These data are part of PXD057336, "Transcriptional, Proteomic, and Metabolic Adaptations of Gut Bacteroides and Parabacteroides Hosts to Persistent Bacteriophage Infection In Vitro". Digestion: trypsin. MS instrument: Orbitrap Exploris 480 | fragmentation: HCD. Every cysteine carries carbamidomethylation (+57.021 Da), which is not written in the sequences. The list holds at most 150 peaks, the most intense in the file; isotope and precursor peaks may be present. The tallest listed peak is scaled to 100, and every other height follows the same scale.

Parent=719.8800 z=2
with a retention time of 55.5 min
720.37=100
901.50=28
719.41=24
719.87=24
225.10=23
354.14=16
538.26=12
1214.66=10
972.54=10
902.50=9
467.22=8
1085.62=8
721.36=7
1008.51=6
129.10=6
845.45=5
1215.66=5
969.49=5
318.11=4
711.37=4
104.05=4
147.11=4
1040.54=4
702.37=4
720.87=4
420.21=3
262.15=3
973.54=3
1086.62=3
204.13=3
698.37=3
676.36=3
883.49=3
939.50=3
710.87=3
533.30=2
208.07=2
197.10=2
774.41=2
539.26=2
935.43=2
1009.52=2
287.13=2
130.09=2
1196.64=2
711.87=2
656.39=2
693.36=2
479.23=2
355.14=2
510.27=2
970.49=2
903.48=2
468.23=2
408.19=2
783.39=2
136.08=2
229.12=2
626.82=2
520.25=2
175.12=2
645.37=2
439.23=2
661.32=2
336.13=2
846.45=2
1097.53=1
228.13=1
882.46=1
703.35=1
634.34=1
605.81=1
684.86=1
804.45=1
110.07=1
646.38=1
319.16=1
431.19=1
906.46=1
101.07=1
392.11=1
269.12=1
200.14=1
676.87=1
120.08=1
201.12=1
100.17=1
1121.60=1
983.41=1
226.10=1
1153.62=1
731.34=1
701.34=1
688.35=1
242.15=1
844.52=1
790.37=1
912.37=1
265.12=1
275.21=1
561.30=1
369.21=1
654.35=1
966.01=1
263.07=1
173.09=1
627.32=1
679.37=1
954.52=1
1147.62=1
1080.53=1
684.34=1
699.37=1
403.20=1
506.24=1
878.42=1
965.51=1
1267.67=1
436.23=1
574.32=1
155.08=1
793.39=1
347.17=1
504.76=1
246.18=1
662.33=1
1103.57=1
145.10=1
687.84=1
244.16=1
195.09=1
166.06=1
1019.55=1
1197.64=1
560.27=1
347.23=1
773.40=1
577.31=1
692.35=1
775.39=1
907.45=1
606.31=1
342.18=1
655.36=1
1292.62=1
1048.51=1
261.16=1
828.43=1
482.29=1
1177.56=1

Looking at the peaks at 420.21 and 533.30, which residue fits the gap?
The peaks are 113.09 apart, matching leucine or isoleucine (L/I) with residue mass 113.08.

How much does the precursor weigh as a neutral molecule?
The calculation (m/z − 1.00728) × 2 returns 1437.745 Da.

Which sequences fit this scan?
SHELAPGTLLTDGK (0.99)

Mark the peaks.
y9 at 901.50, b2 at 225.10, b3 at 354.14, b5 at 538.26, y12 at 1214.66, y10 at 972.54, y9 isotope at 902.50, b4 at 467.22, y11 at 1085.62, y1-H2O at 129.10, y12 isotope at 1215.66, precursor-NH3++ at 711.37, y1 at 147.11, y4 at 420.21, y10 isotope at 973.54, y11 isotope at 1086.62, y2 at 204.13, y13++ at 676.36, y9-H2O at 883.49, precursor-H2O++ at 710.87, y5 at 533.30, a2 at 197.10, b5 isotope at 539.26, y1-NH3 at 130.09, y12-H2O at 1196.64, precursor-NH3++ isotope at 711.87, b3 isotope at 355.14, b4 isotope at 468.23, b5-H2O at 520.25, a4 at 439.23, b3-H2O at 336.13, y8 at 804.45, Imm-H at 110.07, y3 at 319.16, b9 at 906.46, y13++ isotope at 676.87, b2 isotope at 226.10, int. PGTL at 369.21, y10-H2O at 954.52, int. PG at 155.08, b8 at 793.39, b10 at 1019.55
Likely interfering peptide: ATNLTYDKWTVK, charge 2, m/z 720.38; its peaks: b2 at 173.09, y2 at 246.18, b3 at 287.13, y3 at 347.23, b8 at 907.45, y7 at 939.50, y8 at 1040.54, y9 at 1153.62, y10 at 1267.67